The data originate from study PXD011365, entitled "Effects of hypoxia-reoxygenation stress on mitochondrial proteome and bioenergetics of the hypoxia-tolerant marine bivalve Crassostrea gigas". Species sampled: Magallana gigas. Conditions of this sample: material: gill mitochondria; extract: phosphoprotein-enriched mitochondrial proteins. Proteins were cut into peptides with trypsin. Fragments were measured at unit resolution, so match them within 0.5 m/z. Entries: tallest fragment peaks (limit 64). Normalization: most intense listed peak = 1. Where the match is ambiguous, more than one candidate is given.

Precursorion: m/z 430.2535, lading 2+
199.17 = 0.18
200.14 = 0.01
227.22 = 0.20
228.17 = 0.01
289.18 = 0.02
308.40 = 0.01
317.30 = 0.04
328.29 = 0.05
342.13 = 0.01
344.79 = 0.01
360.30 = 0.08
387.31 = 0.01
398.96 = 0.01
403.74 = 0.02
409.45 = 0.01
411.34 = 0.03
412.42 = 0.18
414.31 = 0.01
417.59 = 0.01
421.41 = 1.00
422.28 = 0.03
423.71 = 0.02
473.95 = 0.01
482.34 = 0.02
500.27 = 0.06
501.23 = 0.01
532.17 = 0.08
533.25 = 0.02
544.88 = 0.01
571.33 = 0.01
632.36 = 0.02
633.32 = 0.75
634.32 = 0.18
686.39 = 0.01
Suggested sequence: LITTAANR (98%)
PTMs: none | Calculated monoisotopic mass: 858.4923 Da | Precursor mass error: +0.2 ppm | Order not shown by the fragments: T4-A5, A6-R8
Interpreted peaks: a2 at 199.17, b2 at 227.22, y6++ at 317.30, b3 at 328.29, y3 at 360.30, b4-H2O at 411.34, precursor-H2O++ at 421.41, b5 at 500.27, b5 13C at 501.23, y5 at 532.17, y5 13C at 533.25, y6 at 633.32, y6 13C at 634.32